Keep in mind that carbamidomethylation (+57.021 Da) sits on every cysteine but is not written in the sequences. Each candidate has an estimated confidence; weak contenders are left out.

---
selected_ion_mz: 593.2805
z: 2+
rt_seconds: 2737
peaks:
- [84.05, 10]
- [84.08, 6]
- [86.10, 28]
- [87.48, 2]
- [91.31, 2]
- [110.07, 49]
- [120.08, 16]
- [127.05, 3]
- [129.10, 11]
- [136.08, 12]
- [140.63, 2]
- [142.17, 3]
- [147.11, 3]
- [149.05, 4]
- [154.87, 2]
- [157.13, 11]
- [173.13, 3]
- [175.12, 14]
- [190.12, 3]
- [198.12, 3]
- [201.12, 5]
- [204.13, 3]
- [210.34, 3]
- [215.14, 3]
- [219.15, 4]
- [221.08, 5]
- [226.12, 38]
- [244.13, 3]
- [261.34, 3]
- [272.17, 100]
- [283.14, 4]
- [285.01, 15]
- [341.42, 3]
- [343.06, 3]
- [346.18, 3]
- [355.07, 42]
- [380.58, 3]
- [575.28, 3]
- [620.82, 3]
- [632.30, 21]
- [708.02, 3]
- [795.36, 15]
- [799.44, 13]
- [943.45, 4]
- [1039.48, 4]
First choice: GSVFYGSTDPR (99%)
Explained intensity: 45%
Precursor neutral mass: 1184.546 Da
Peak labels: imm F (120.08); b2-H2O (127.05); imm Y (136.08); y1 (175.12); b3-H2O (226.12); b3 (244.13); y2 (272.17); y5 (575.28); y6 (632.30); y7 (795.36)

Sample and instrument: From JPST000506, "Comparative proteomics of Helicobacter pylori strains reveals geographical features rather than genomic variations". Sample conditions: organism: Helicobacter pylori. Enzyme used for proteolysis: trypsin.